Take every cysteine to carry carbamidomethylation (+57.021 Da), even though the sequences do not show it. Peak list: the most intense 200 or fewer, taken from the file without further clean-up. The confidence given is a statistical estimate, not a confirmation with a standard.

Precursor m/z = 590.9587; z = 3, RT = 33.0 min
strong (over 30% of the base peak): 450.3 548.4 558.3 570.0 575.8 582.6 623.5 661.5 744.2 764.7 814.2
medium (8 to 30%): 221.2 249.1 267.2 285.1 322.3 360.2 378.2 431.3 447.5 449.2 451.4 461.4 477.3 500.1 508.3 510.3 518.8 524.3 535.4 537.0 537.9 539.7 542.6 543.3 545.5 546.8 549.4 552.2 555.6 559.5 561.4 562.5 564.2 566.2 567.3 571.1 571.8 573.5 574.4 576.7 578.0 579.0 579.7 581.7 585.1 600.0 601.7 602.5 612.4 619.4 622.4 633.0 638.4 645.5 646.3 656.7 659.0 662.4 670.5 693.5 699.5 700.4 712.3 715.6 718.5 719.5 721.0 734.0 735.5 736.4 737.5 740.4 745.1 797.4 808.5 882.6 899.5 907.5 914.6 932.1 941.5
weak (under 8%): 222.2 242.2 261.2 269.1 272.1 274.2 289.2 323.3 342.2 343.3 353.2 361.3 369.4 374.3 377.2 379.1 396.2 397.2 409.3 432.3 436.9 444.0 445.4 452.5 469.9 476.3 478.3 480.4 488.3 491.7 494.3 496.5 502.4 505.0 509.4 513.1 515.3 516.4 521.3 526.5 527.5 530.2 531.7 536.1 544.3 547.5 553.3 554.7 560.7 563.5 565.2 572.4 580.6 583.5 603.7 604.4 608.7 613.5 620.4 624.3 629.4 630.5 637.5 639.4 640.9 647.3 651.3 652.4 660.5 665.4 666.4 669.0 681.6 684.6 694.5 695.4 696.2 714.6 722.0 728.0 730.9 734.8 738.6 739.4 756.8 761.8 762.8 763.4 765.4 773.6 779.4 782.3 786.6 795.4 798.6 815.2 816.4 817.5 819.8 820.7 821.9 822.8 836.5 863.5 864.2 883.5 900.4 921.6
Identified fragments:
- 450.3: y(3) +FRK
- 622.4: y(5) +GD
- 735.5: y(6) +L
- 537.0: y(9)++ +SLH
- 659.0: y(11)++ +DE
- 715.6: y(12)++ +L
- 744.2: y(13)++ +G
- 285.1: b(2) +M[+15.9949]H
- 342.2: b(3) +G
- 899.5: b(8)
- 518.8: b(9)++ +H
- 661.5: b(12)++ +LGD
- 718.5: y(6)-NH3
- 267.2: b(2)-H2O
- 451.4: y(3) 13C
- 719.5: y(6)-NH3 13C
- 736.4: y(6) 13C
- 900.4: b(8) 13C
Call: M[+15.9949]HGLDESLHLGDFRK (near certain)
Molecular formula: C76H119N23O24S
Mass error: +1.3 ppm
Explained intensity: 15%
Backbone bonds with an ion: 8 of 14
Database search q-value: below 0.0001
Measured neutral mass: 1769.854 Da
Order not shown by the fragments: M1-H2, D5-E6, S7-L8, G11-D12, F13-K15

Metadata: The sample was obtained from Cutibacterium granulosum DSM 20700. Proteins were digested with trypsin. Precursors were fragmented using CID; instrument: Orbitrap Fusion Lumos. The fragment scans are low resolution (about ±0.5 m/z).